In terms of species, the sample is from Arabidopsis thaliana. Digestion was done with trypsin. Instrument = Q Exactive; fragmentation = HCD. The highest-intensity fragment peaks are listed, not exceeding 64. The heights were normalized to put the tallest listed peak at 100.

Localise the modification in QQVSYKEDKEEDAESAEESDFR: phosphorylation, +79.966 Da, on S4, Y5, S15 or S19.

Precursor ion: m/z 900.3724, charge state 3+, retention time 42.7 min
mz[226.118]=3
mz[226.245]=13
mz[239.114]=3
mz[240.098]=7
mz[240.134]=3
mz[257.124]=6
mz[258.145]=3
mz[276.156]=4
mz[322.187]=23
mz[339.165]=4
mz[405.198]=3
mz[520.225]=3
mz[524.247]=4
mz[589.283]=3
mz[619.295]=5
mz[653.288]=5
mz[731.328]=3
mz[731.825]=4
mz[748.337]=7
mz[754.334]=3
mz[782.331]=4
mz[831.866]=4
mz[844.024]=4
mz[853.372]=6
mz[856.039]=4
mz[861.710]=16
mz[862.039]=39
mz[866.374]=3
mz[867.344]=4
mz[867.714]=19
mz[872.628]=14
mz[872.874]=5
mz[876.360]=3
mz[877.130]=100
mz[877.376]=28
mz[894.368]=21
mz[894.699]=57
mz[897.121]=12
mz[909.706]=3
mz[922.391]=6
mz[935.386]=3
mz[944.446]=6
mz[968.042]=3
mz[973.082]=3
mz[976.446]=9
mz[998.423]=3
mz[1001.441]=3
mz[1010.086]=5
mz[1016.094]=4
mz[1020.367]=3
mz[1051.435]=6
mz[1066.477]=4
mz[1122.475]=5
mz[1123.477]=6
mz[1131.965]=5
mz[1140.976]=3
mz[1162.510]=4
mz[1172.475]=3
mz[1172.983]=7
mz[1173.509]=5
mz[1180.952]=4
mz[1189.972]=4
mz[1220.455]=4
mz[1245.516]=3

Result: site S15, QQVSYKEDKEEDAES[Phospho]AEESDFR. Fits S15, not S19: y5 at 653.288, y6 at 782.331 and y7 at 853.372. ion(s): y8 at 1020.367 and y10 at 1220.455 | fits: S15 | does not fit: Y5. Ion evidence (y8 at 1020.367 and y10 at 1220.455) fits S15, not S4.

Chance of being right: 0.99
Peak assignments: b2-H2O (239.114), b2-NH3 (240.098), b2 (257.124), y2 (322.187), b3-NH3 (339.165), y4 (524.247), y5 (653.288), b12-H2O++ (731.328), b12-NH3++ (731.825), y6 (782.331), b14-NH3++ (831.866), y7 (853.372), prec-H3PO4+++ (867.714), prec-H2O+++ (894.368), prec-NH3+++ (894.699), y8-H3PO4 (922.391), y17-H3PO4++ (998.423), y8 (1020.367), y9-H3PO4 (1051.435), y10-H3PO4 (1122.475), y19-H3PO4++ (1123.477), b20-NH3++ (1180.952), y10 (1220.455)